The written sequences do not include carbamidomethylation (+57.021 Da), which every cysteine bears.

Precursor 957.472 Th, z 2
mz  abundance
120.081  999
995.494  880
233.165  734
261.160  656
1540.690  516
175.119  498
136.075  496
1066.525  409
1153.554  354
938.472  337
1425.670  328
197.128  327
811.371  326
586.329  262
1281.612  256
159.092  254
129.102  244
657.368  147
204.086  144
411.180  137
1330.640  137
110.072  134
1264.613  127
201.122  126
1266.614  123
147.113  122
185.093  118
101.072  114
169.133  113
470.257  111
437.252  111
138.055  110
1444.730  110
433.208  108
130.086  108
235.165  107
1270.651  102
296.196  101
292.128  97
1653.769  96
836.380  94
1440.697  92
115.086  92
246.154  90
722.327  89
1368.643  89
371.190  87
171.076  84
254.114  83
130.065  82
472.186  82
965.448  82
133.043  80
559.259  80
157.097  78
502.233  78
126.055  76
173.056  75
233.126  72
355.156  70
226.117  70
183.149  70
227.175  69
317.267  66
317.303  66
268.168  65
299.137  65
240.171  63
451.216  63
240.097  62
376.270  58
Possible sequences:
1) FLIDGSQSAGPEFQYVR (almost certain)
Molecular formula: C87H128N22O27 | Source protein: Collagen alpha-3(VI) chain (COL6A3, P12111) | Species: Homo sapiens | Neutral mass: 1912.929 Da | Order taken from the database: F1-L2, P11-Q14, Y15-V16
Identified fragments: y1 (175.119), y3 (437.252), y7 (938.472), y8 (995.494), y9 (1066.525), y10 (1153.554), y11 (1281.612), y12 (1368.643), y13 (1425.670), y14 (1540.690), y15 (1653.769), b2 (261.160), y11-NH3 (1264.613), a2 (233.165), internal DG (173.056), internal AGP (226.117), internal LI (227.175), internal QY (292.128), Q immonium (101.072), F immonium (120.081), Y immonium (136.075)

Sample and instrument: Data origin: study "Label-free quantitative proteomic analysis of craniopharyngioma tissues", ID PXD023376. Taxon: Homo sapiens. The sample: material: tumor tissue; clinical group: papillary craniopharyngioma. The digesting enzyme was trypsin. Spectra were acquired by HCD fragmentation; the instrument was Q Exactive Plus.